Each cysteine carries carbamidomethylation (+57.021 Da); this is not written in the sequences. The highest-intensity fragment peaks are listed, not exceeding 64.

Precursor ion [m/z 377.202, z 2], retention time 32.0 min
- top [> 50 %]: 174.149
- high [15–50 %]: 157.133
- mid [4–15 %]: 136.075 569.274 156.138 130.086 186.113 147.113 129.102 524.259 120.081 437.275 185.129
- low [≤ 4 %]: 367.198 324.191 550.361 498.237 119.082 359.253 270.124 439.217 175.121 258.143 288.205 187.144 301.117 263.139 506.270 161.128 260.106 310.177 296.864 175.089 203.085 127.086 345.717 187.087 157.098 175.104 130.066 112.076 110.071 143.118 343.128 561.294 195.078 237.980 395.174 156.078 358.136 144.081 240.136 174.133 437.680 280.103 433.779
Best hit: ALAMGYK, 0.95
PTMs: none
Formula: C34H56N8O9S
Calculated monoisotopic mass: 752.3891 Da
Bond coverage: 5 of 6
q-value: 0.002
Residues whose order the peaks leave open: A1-L2
Identified fragments:
  147.113 y1
  310.177 y2
  367.198 y3
  498.237 y4
  569.274 y5
  185.129 b2
  129.102 y1-H2O
  130.086 y1-NH3
  157.133 a2
  260.106 int AMG
  136.075 imm Y

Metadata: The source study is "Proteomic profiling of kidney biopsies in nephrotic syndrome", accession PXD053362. Sample source (organism): Homo sapiens. Sample details: material: laser-microdissected kidney biopsy tissue (FFPE); clinical group: idiopathic nephrotic syndrome. Protease used: trypsin. Instrument and fragmentation method: Orbitrap Exploris 480, HCD.